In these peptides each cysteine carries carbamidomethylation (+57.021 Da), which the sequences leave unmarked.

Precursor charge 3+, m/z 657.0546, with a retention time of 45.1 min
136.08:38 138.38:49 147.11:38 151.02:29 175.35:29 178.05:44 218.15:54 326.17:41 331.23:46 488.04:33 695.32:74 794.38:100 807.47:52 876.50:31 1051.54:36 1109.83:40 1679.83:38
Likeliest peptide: KLDKRPGLYLEPLDLAK, 60%
Assignments: 218.15 is y2; 331.23 is y3; 136.08 is imm(Y); 147.11 is y1; 876.50 is b15++

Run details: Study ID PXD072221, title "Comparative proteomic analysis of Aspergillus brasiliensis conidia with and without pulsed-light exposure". Origin (species): Aspergillus brasiliensis CBS 101740. Sample details: strain: CBS 101740; material: conidia; treatment: untreated control; dose: 0 J/cm2. The protease used was trypsin. The data come from Q Exactive HF.